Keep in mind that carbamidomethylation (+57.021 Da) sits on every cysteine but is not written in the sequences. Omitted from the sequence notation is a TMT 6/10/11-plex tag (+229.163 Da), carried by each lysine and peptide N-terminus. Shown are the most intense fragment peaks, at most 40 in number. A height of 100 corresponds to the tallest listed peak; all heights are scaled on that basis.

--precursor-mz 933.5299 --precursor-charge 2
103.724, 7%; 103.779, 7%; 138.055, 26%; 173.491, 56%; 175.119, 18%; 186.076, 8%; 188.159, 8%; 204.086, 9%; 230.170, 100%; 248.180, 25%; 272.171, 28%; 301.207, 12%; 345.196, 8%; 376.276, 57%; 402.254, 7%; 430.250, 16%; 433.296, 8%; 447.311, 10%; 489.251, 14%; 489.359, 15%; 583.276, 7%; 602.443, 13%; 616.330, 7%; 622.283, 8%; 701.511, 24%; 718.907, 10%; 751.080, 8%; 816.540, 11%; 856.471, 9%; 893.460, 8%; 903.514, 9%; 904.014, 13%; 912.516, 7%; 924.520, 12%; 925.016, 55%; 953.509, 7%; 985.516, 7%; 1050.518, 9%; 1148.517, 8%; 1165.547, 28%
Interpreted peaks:
* 376.276 = y1
* 489.359 = y2
* 602.443 = y3
* 701.511 = y4
* 816.540 = y5
* 718.907 = y9^2+
* 301.207 = b1
* 430.250 = b2
* 616.330 = b3
* 1050.518 = b6
* 1165.547 = b7
* 583.276 = b7^2+
* 1148.517 = b7-NH3
* 402.254 = a2
* 924.520 = precursor-H2O^2+
* 925.016 = precursor-NH3^2+
* 230.170 = tag ion
Candidate: AEWYRDDVLLK
Probability correct: 99%
Next best: n/a
Mods: only the fixed ones
Error: -0.0 ppm
Intensity explained: 56%
Bonds covered: 8 of 10
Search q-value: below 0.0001
Measured neutral mass: 1865.045 Da
Stretches of unproven order: Y4-D6

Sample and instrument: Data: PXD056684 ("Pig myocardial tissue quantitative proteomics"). Sample organism: Sus scrofa domesticus. Recorded for this sample: strain: Large White; material: myocardial tissue. Proteins were proteolysed with trypsin. Recorded with HCD fragmentation (instrument: Orbitrap Fusion).